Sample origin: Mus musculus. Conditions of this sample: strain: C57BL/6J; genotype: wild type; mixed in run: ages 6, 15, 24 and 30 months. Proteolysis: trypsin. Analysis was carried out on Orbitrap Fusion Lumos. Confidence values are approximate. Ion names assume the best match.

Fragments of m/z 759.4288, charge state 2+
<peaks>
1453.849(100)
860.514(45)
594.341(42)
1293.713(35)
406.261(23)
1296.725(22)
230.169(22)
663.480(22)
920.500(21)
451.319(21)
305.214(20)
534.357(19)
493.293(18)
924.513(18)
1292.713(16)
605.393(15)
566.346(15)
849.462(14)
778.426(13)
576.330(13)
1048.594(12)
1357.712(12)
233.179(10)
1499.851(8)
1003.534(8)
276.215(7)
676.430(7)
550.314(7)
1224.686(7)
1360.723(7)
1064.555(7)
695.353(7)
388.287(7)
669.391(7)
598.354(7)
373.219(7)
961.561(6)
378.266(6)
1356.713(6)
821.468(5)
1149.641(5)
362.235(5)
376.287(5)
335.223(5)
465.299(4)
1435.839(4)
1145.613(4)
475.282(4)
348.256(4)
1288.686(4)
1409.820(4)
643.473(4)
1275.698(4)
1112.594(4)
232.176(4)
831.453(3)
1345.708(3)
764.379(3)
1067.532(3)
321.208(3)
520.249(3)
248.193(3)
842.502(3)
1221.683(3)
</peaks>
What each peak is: 451.319: y1 | 598.354: y2 | 669.391: y3 | 924.513: y6 | 1112.594: y8 | 406.261: b1 | 493.293: b2 | 594.341: b3 | 778.426: b5 | 849.462: b6 | 920.500: b7 | 1067.532: b8 | 534.357: y2-CH4SO | 605.393: y3-CH4SO | 676.430: y4-CH4SO | 860.514: y6-CH4SO | 961.561: y7-CH4SO | 1048.594: y8-CH4SO | 475.282: b2-H2O | 576.330: b3-H2O | 831.453: b6-H2O | 1003.534: b8-CH4SO | 378.266: a1 | 465.299: a2 | 566.346: a3 | 821.468: a6 | 305.214: intact tag
Best candidate: (tmtpro)-TSTPSAAM(ox)K(tmtpro)
Confidence: 99%
PTMs: a TMTpro tag on the N-terminus, oxidation on M8 and a TMTpro tag on K9
Chemical formula: C52[13C]14H114N12[15N]4O21S
Monoisotopic mass: 1516.8416 Da
Error: +0.9 ppm
Bonds covered: 7 of 8
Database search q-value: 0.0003